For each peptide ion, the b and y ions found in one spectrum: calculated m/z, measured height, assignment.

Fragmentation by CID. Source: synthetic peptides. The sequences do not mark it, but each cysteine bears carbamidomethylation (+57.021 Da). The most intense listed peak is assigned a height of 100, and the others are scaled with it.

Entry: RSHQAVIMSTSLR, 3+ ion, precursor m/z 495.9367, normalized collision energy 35
175.119	1	y1
255.133	21	b4 2+
282.161	2	y5 2+
288.203	2	y2
290.651	60	b5 2+
340.185	100	b6 2+
347.681	4	y6 2+
375.235	9	y3
381.199	9	b3
396.727	67	b7 2+
404.223	6	y7 2+
453.758	4	y8 2+
462.248	23	b8 2+
476.283	18	y4
489.276	3	y9 2+
505.764	7	b9 2+
509.258	3	b4
553.305	2	y10 2+
556.287	2	b10 2+
563.315	53	y5
580.295	14	b5
599.803	2	b11 2+
621.835	1	y11 2+
679.363	32	b6
694.355	58	y6
792.448	12	b7
807.439	39	y7
906.508	8	y8
977.545	2	y9

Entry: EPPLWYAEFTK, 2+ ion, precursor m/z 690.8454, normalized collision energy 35
227.103	17	b2
248.160	1	y2
324.155	2	b3
395.229	4	y3
437.239	4	b4
472.729	1	y7 2+
524.271	5	y4
529.271	1	y8 2+
577.798	90	y9 2+
595.309	14	y5
623.319	9	b5
626.324	4	y10 2+
758.372	33	y6
786.382	5	b6
857.419	3	b7
944.451	24	y7
986.462	3	b8
1057.535	4	y8
1133.530	2	b9
1154.588	100	y9
1234.578	2	b10

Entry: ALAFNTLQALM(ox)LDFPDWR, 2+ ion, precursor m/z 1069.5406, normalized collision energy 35
361.198	53	y2
476.225	10	y3
517.277	3	b5
573.278	100	y4
604.792	3	y9 2+
618.325	7	b6
640.311	10	y10 2+
704.340	7	y11 2+
720.346	77	y5
731.409	13	b7
760.882	7	y12 2+
811.406	10	y13 2+
835.373	57	y6
859.467	20	b8
868.427	10	y14 2+
930.504	13	b9
941.961	23	y15 2+
948.457	47	y7
977.480	17	y16 2+
1034.022	37	y17 2+
1043.588	27	b10
1095.493	50	y8
1190.624	33	b11
1208.577	40	y9
1279.614	43	y10
1303.708	20	b12
1407.673	37	y11
1418.735	47	b13
1520.757	3	y12
1565.803	77	b14
1621.804	3	y13
1735.847	3	y14
1777.883	7	b16
1963.962	10	b17

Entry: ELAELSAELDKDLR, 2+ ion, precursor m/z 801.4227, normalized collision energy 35
243.134	1	b2
288.203	64	y2
314.171	5	b3
403.230	5	y3
443.214	5	b4
523.777	2	y9 2+
531.325	18	y4
556.298	4	b5
580.320	7	y10 2+
643.330	3	b6
644.841	10	y11 2+
646.352	12	y5
657.825	1	b12 2+
680.359	19	y12 2+
714.367	3	b7
736.901	9	y13 2+
759.436	18	y6
843.409	5	b8
888.479	20	y7
956.494	4	b9
959.516	23	y8
1046.548	54	y9
1071.520	6	b10
1159.632	21	y10
1199.615	2	b11
1288.674	5	y11
1314.642	100	b12
1359.711	4	y12
1427.726	4	b13

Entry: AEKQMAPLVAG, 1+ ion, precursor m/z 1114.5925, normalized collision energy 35
456.282	4	y5
457.241	2	b4
527.319	5	y6
588.281	5	b5
658.359	2	y7
659.318	38	b6
756.371	2	b7
786.418	2	y8
869.455	14	b8
914.513	10	y9
968.523	100	b9
1039.560	80	b10

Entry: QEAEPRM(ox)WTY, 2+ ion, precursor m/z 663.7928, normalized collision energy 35
258.108	6	b2
283.129	9	y2
329.146	3	b3
435.202	12	y6 2+
458.188	9	b4
499.724	9	y7 2+
535.242	6	y8 2+
555.241	6	b5
573.256	30	b9 2+
869.397	100	y6
998.440	9	y7
1044.457	6	b8
1069.477	15	y8

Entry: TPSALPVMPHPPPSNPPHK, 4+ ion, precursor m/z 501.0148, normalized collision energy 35
147.113	2	y1
198.112	2	y5 3+
199.108	32	b2
227.122	10	y6 3+
239.642	17	y4 2+
284.172	10	y2
286.140	7	b3
296.664	7	y5 2+
324.175	7	y9 3+
340.180	3	y6 2+
357.177	12	b4
369.861	5	y10 3+
381.224	12	y3
388.706	7	y7 2+
402.212	27	y11 3+
437.233	12	y8 2+
445.892	8	y12 3+
470.261	45	b5
478.277	57	y4
478.915	22	y13 3+
485.759	72	y9 2+
511.266	62	y14 3+
516.271	18	b10 2+
548.961	68	y15 3+
554.288	20	y10 2+
564.797	10	b11 2+
567.314	12	b6
592.320	13	y5
601.651	12	y17 3+
602.815	27	y11 2+
613.324	23	b12 2+
618.982	12	b18 3+
634.001	17	y18 3+
661.850	5	b13 2+
666.382	62	b7
668.335	40	y12 2+
679.352	5	y6
705.366	22	b14 2+
717.869	17	y13 2+
762.387	20	b15 2+
766.396	100	y14 2+
776.405	3	y7
797.423	8	b8
822.938	5	y15 2+
858.456	3	y16 2+
873.458	5	y8
970.510	10	y9

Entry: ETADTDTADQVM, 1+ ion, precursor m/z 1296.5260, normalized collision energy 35
633.236	2	b6
664.297	2	y6
734.284	3	b7
779.324	1	y7
805.321	9	b8
880.372	2	y8
920.348	13	b9
995.399	3	y9
1048.406	30	b10
1066.436	3	y10
1147.475	100	b11